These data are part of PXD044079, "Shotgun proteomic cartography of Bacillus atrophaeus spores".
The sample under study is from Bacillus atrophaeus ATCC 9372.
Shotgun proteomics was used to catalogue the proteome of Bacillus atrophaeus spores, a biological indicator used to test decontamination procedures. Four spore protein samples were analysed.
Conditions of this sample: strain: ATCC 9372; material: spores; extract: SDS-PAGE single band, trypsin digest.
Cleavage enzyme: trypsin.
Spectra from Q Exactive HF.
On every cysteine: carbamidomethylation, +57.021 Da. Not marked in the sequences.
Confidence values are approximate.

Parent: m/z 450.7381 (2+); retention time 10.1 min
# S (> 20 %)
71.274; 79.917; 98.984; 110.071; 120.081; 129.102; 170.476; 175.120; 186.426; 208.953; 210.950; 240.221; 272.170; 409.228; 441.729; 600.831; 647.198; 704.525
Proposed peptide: ESFKHPR
Conf.: good, 95%
Could also be: n/a
PTMs: none
Formula: C40H61N13O11
Precursor mass error: +0.3 ppm
Bonds covered: 3 of 6
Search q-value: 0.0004
Species: Bacillus atrophaeus
Precursor neutral mass: 899.462 Da
Peak labels:
* 110.071 = immonium H
* 120.081 = immonium F
* 175.120 = y_1
* 272.170 = y_2
* 409.228 = y_3
* 441.729 = precursor-H2O++